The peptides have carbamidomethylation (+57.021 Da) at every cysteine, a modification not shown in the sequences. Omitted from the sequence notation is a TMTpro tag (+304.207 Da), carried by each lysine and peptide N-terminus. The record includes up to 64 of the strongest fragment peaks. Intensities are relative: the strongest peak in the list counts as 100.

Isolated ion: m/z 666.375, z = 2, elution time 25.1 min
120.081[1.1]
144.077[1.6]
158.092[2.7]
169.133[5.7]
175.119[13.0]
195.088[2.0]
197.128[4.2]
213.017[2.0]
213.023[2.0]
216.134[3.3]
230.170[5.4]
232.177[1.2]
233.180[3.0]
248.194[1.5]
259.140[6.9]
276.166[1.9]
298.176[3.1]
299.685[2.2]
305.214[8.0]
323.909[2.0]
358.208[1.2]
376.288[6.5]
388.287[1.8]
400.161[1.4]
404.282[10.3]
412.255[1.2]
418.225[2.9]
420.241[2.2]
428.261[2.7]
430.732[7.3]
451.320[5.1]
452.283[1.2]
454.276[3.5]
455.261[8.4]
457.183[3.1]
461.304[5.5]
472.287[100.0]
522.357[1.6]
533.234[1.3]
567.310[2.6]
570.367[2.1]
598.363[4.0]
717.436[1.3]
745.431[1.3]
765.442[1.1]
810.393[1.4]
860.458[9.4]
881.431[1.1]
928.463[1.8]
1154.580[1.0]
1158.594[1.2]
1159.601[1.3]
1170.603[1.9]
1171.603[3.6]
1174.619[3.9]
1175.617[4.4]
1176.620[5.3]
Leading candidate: VGHFDPVTR 0.99
Chemical formula: C54[13C]7H95N15[15N]2O16 | Monoisotopic mass: 1330.7318 Da | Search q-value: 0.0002 | Measured neutral mass: 1330.735 Da | Order not fixed by the main ion series: P6-V7
Interpreted peaks: y4 = 472.287 | y1 = 175.119 | b1 = 404.282 | b5 = 860.458 | y4-NH3 = 455.261 | intact tag = 305.214 | b5++ = 430.732 | y2-NH3 = 259.140 | a1 = 376.288 | PV-CO internal = 169.133 | b2 = 461.304 | PV internal = 197.128 | b3 = 598.363 | y4-H2O = 454.276 | GHFD internal = 457.183 | PVT internal = 298.176 | y1-NH3 = 158.092 | a3 = 570.367 | GH internal = 195.088 | y2 = 276.166 | y8 = 928.463 | HFD internal = 400.161 | a4 = 717.436 | b4 = 745.431 | y3-NH3 = 358.208 | imm. F = 120.081

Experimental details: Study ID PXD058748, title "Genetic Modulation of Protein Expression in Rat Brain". The sample was obtained from Rattus norvegicus. Digestion: trypsin. MS2 spectra: HCD, acquired on Orbitrap Fusion.